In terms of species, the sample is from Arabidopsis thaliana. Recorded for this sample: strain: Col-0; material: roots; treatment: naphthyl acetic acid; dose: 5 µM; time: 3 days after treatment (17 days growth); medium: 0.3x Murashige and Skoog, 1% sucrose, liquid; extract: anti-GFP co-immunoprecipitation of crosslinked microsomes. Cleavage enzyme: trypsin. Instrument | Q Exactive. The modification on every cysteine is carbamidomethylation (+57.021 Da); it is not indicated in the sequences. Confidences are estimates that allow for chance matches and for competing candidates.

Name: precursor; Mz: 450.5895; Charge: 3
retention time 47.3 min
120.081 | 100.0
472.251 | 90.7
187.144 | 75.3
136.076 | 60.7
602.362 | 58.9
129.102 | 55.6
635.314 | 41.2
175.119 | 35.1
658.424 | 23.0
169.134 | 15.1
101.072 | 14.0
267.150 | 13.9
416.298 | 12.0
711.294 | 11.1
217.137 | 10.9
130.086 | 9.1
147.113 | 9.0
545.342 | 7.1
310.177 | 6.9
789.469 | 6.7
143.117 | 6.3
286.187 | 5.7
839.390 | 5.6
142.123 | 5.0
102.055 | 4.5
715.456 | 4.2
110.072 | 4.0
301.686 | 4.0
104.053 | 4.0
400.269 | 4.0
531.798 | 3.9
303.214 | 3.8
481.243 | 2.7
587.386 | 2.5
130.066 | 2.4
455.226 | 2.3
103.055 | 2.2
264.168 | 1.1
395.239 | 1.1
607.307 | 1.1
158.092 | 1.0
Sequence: RISDYLGEIKR
Posterior probability: 0.99
Modifications: none; Elemental formula: C59H100N18O18; Calculated monoisotopic mass: 1348.7463 Da; Precursor error: +0.3 ppm; Intensity explained: 45%; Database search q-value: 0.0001; Order not fixed by the main ion series: R1-D4
Assignments:
y1	175.119
y2	303.214
y3	416.298
y4	545.342
y5	602.362
y5++	301.686
b4	472.251
b5	635.314
y1-NH3	158.092
y2-NH3	286.187
y4-H2O++	264.168
b4-NH3	455.226
immonium E	102.055
immonium Y	136.076